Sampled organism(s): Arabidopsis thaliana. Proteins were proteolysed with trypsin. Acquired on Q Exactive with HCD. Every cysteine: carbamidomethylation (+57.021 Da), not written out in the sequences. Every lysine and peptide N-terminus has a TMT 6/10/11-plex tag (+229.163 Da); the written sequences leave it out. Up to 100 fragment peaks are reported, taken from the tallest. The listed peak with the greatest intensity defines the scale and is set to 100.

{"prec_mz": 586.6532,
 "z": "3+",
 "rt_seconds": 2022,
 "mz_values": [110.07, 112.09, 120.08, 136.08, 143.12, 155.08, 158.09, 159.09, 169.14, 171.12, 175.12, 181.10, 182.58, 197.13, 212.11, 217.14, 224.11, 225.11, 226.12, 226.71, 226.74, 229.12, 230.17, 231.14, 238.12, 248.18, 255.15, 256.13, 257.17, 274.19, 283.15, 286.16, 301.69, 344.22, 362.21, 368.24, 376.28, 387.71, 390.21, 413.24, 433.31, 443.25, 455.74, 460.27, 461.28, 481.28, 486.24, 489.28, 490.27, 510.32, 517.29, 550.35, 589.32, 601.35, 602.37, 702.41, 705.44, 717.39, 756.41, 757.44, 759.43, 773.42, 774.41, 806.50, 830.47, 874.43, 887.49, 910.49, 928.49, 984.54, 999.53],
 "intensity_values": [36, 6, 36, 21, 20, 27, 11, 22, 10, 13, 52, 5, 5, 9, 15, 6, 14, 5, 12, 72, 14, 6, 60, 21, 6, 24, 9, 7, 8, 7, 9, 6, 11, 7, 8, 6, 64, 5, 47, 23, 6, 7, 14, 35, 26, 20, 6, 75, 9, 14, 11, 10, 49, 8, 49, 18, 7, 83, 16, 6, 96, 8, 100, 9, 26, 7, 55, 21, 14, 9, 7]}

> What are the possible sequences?
CVLDGPGAGIEWVR
Certainty: 99%

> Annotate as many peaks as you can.
  112.09 imm(R-17)
  143.12 int. GI-28
  155.08 int. GP
  158.09 y1-17
  159.09 imm(W)
  171.12 int. GI
  175.12 y1
  212.11 int. GPG
  226.12 int. PGA
  229.12 int. LD
  230.17 tag ion
  257.17 y2-17
  274.19 y2
  283.15 int. GPGA
  286.16 y4-18^2+
  362.21 a1
  390.21 b1
  443.25 y3-17
  460.27 y3
  461.28 a2
  486.24 int. GIEW
  489.28 b2
  490.27 b2 iso1
  589.32 y4
  602.37 b3
  702.41 y5
  717.39 b4
  756.41 b5-18
  759.43 y6
  774.41 b5
  830.47 y7
  887.49 y8
  910.49 b7-18
  928.49 b7
  984.54 y9
  999.53 b8

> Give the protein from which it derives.
Leucine-rich repeat and WD repeat-containing protein 1 (AT9943_LOCUS5251, A0A7G2E253), residues 732 to 745 (not unique: other genes encoding it, 3).

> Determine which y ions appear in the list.
y1, y2, y3, y4, y5, y6, y7, y8 and y9.

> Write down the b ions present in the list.
b1, b2, b3, b4, b5, b7 and b8.

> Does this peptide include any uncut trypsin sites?
None present.